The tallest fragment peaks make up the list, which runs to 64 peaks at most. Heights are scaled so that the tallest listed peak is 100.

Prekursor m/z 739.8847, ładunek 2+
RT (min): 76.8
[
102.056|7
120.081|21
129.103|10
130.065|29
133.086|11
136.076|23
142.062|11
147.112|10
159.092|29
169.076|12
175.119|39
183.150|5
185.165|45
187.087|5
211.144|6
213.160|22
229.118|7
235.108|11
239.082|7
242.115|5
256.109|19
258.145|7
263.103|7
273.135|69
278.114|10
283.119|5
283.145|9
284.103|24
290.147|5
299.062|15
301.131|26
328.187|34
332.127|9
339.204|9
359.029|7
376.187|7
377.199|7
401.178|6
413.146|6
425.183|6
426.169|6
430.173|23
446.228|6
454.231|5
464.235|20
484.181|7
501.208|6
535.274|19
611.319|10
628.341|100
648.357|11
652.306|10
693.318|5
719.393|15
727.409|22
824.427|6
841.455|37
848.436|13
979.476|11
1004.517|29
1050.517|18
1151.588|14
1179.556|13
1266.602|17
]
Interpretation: VLDFYNVPIQDR
Match confidence: almost certain, 99%
Calculated monoisotopic mass: 1477.7565 Da
Share of listed intensity explained: 50%
Bond coverage: 8 of 11
Species: Homo sapiens
What each peak is:
[
102.056|7 (?)
120.081|21 (F immonium)
129.103|10 (?)
130.065|29 (?)
133.086|11 (?)
136.076|23 (Y immonium)
142.062|11 (?)
147.112|10 (?)
159.092|29 (?)
169.076|12 (?)
175.119|39 (y1)
183.150|5 (int(PI-CO))
185.165|45 (a2)
187.087|5 (?)
211.144|6 (int(PI))
213.160|22 (b2)
229.118|7 (int(LD))
235.108|11 (int(DF-CO))
239.082|7 (?)
242.115|5 (?)
256.109|19 (?)
258.145|7 (?)
263.103|7 (int(DF))
273.135|69 (?)
278.114|10 (int(YN))
283.119|5 (?)
283.145|9 (?)
284.103|24 (?)
290.147|5 (y2)
299.062|15 (?)
301.131|26 (?)
328.187|34 (b3)
332.127|9 (?)
339.204|9 (int(PIQ))
359.029|7 (?)
376.187|7 (int(LDF))
377.199|7 (?)
401.178|6 (y3-NH3)
413.146|6 (?)
425.183|6 (int(FYN))
426.169|6 (int(DFY))
430.173|23 (?)
446.228|6 (?)
454.231|5 (int(PIQD))
464.235|20 (?)
484.181|7 (?)
501.208|6 (?)
535.274|19 (?)
611.319|10 (y5-NH3)
628.341|100 (y5)
648.357|11 (?)
652.306|10 (?)
693.318|5 (?)
719.393|15 (?)
727.409|22 (y6)
824.427|6 (y7-NH3)
841.455|37 (y7)
848.436|13 (?)
979.476|11 (?)
1004.517|29 (y8)
1050.517|18 (?)
1151.588|14 (y9)
1179.556|13 (?)
1266.602|17 (y10)
]

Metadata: organism=Homo sapiens. Sample details: material: primary macrophages; treatment: influenza A virus infection (H3N2 Udorn); time: 6 h; extract: phosphopeptide enrichment (iron affinity); method: Q Exactive positive DDA top10 HCD, 110 min gradient. These are HCD spectra.